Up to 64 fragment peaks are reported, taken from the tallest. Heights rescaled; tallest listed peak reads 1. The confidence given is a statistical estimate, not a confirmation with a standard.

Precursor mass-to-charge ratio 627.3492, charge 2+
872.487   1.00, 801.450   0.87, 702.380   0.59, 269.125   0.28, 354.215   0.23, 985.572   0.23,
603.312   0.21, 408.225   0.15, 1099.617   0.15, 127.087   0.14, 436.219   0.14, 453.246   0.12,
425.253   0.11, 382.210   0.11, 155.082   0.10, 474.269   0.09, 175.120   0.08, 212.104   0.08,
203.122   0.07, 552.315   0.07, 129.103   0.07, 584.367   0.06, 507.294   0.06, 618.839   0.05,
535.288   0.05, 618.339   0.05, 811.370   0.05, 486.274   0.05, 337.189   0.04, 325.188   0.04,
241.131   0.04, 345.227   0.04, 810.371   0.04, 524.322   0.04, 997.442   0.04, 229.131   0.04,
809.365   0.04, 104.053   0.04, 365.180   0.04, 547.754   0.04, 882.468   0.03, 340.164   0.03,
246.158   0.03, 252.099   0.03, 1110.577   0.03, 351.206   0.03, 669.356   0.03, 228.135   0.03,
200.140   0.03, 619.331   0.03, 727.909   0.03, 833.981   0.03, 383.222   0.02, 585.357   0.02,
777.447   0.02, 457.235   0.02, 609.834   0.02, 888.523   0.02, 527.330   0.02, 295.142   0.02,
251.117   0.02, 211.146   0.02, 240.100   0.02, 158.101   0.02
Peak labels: 175.120 y1, 246.158 y2, 345.227 y3, 474.269 y4, 603.312 y5, 702.380 y6, 801.450 y7, 872.487 y8, 985.572 y9, 1099.617 y10, 155.082 b2, 269.125 b3, 382.210 b4, 453.246 b5, 552.315 b6, 229.131 y2-NH3, 251.117 b3-H2O, 252.099 b3-NH3, 365.180 b4-NH3, 436.219 b5-NH3, 535.288 b6-NH3, 127.087 a2, 241.131 a3, 354.215 a4, 425.253 a5, 524.322 a6, 618.339 precursor-H2O++, 618.839 precursor-NH3++, 200.140 internal NL-CO, 212.104 internal PN, 228.135 internal NL, 325.188 internal PNL
Ranking:
* GPNLAVVEEVAR (0.99)
Molecular formula: C54H92N16O18
Mass error: +5.0 ppm
Share of listed intensity explained: 80%
Cleavages seen: 10 of 11
Source protein: 1-(5-phosphoribosyl)-5-[(5-phosphoribosylamino)methylideneamino] imidazole-4-carboxamide isomerase (hisA, A0A1M6IUJ5)
Position in protein: 176-187
Order taken from the database: G1-P2

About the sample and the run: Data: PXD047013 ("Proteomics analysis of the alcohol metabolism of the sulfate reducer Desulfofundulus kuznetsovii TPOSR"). The specimen is from Desulfofundulus sp. TPOSR. The sample: strain: TPOSR (DSM 110707); genome: GCF_011393055.1; material: cells; treatment: lactate (20 mM) as electron donor; time: mid-exponential phase. Enzyme used for proteolysis: trypsin. Precursors were fragmented using HCD; instrument: Orbitrap Exploris 480.